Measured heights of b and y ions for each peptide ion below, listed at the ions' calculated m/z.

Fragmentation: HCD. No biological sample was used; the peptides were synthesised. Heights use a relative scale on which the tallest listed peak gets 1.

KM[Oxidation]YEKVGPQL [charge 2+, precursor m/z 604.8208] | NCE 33
[
peak(1080.539, 0.413) <y9>
peak(1077.540, 0.012) <b9>
peak(933.504, 1.000) <y8>
peak(852.428, 0.106) <b7>
peak(795.407, 0.148) <b6>
peak(770.441, 0.320) <y7>
peak(696.339, 0.104) <b5>
peak(641.398, 0.384) <y6>
peak(568.244, 0.209) <b4>
peak(540.773, 0.064) <y9^2>
peak(539.273, 0.131) <b9^2>
peak(513.303, 0.256) <y5>
peak(475.244, 0.072) <b8^2>
peak(439.201, 0.054) <b3>
peak(426.718, 0.024) <b7^2>
peak(414.235, 0.418) <y4>
peak(398.207, 0.009) <b6^2>
peak(357.213, 0.516) <y3>
peak(276.138, 0.238) <b2>
peak(260.160, 0.092) <y2>
peak(132.102, 0.043) <y1>
]

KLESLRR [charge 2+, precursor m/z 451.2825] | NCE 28
[
peak(773.463, 0.197) <y6>
peak(727.446, 0.464) <b6>
peak(660.379, 0.277) <y5>
peak(531.336, 0.195) <y4>
peak(387.235, 0.175) <y6^2>
peak(371.229, 0.150) <b3>
peak(242.186, 0.099) <b2>
peak(175.119, 1.000) <y1>
]

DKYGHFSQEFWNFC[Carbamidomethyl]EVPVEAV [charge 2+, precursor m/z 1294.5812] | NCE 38
[
peak(1425.622, 0.096) <b11>
peak(1239.543, 0.299) <b10>
peak(1092.474, 0.384) <b9>
peak(963.432, 0.226) <b8>
peak(843.870, 0.189) <b13^2>
peak(835.373, 0.237) <b7>
peak(770.336, 0.327) <b12^2>
peak(748.341, 0.771) <b6>
peak(713.315, 0.172) <b11^2>
peak(620.275, 0.276) <b10^2>
peak(601.273, 0.616) <b5>
peak(514.287, 1.000) <y5>
peak(464.214, 0.140) <b4>
peak(407.193, 0.075) <b3>
peak(318.166, 0.302) <y3>
peak(244.129, 0.090) <b2>
peak(189.123, 0.303) <y2>
peak(118.086, 0.563) <y1>
]

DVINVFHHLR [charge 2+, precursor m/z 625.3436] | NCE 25
[
peak(1075.568, 0.097) <b9>
peak(1035.585, 0.190) <y8>
peak(962.484, 0.080) <b8>
peak(922.501, 0.604) <y7>
peak(825.425, 0.132) <b7>
peak(808.458, 0.259) <y6>
peak(709.389, 0.866) <y5>
peak(688.366, 0.051) <b6>
peak(567.830, 0.236) <y9^2>
peak(562.321, 0.453) <y4>
peak(541.298, 0.234) <b5>
peak(518.296, 1.000) <y8^2>
peak(461.754, 0.409) <y7^2>
peak(442.230, 0.306) <b4>
peak(425.262, 0.342) <y3>
peak(404.732, 0.050) <y6^2>
peak(355.198, 0.049) <y5^2>
peak(328.187, 0.172) <b3>
peak(288.203, 0.142) <y2>
peak(215.103, 0.426) <b2>
peak(175.119, 0.178) <y1>
]

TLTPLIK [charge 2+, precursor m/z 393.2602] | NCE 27
[
peak(684.465, 0.100) <y6>
peak(571.381, 1.000) <y5>
peak(470.334, 0.372) <y4>
peak(373.281, 0.066) <y3>
peak(316.187, 0.049) <b3>
peak(286.194, 0.036) <y5^2>
peak(260.197, 0.150) <y2>
peak(235.670, 0.034) <y4^2>
peak(215.139, 0.372) <b2>
peak(147.113, 0.123) <y1>
]

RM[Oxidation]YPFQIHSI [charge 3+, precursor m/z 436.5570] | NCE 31
[
peak(744.404, 0.047) <y6>
peak(711.328, 0.082) <b5>
peak(597.336, 0.091) <y5>
peak(469.277, 0.075) <y4>
peak(467.207, 1.000) <b3>
peak(356.193, 0.232) <y3>
peak(304.144, 0.254) <b2>
peak(219.134, 0.053) <y2>
peak(132.102, 0.168) <y1>
peak(110.071, 0.389) <imm H>
]

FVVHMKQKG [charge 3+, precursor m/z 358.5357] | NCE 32
[
peak(827.456, 0.028) <y7>
peak(728.387, 0.260) <y6>
peak(591.328, 0.457) <y5>
peak(463.766, 0.110) <y8^2>
peak(460.288, 0.234) <y4>
peak(414.231, 0.296) <y7^2>
peak(364.697, 1.000) <y6^2>
peak(332.193, 0.101) <y3>
peak(247.144, 0.046) <b2>
peak(204.134, 0.249) <y2>
]

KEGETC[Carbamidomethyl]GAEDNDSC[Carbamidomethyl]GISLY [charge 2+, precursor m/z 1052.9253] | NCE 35
[
peak(962.388, 0.304) <b9>
peak(833.346, 0.487) <b8>
peak(762.309, 0.215) <b7>
peak(705.287, 0.367) <b6>
peak(697.262, 0.113) <b13^2>
peak(545.257, 0.336) <b5>
peak(444.209, 0.397) <b4>
peak(315.166, 0.165) <b3>
peak(295.165, 0.461) <y2>
peak(258.145, 0.837) <b2>
peak(182.081, 1.000) <y1>
]